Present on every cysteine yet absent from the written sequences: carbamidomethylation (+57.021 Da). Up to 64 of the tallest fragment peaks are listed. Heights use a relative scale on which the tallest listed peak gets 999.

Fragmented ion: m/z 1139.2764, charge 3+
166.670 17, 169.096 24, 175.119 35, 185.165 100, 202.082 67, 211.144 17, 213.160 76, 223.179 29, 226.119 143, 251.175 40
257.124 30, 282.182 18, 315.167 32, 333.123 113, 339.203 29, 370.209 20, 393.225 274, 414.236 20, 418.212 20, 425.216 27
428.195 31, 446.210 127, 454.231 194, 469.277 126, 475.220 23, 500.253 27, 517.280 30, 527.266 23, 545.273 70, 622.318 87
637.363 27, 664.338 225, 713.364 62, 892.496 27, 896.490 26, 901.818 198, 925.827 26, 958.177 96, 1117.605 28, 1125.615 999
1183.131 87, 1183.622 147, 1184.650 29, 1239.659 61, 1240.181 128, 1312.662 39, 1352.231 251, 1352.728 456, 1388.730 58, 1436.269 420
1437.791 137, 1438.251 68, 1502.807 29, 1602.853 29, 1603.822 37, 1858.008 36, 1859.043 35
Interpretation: LVSGGMPAPQLDPAGLELVQLPPLRSDGVDFAR
Estimated probability: 0.90
Lower-ranked matches: none
Chemical formula: C152H247N41O46S
Calculated monoisotopic mass: 3414.7970 Da
Backbone bonds with an ion: 10 of 32
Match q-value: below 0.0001
Observed mass: 3414.807 Da
Annotated peaks:
y1: 175.119
y3: 393.225
y6: 664.338
y21^2: 1125.615
y22^2: 1183.131
y23^2: 1239.659
y25^2: 1352.231
y27^2: 1436.269
b2: 213.160
b5: 414.236
b6: 545.273
b8: 713.364
y12-NH3: 1312.662
b3-H2O: 282.182
b4-H2O: 339.203
b6-H2O: 527.266
a2: 185.165
a6: 517.280
internal-PA: 169.096
internal-SGG: 202.082
internal-LP: 211.144
internal-PQ: 226.119
internal-SGGM: 333.123
internal-PQLD: 454.231
internal-PAPQLD: 622.318
y25^2 isotope: 1352.728

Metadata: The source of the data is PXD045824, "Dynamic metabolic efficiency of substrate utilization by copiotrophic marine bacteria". The study covers Alteromonas macleodii and Ruegeria pomeroyi DSS-3. Peptides were generated by digestion with trypsin. For these measurements the instrument was Orbitrap Fusion.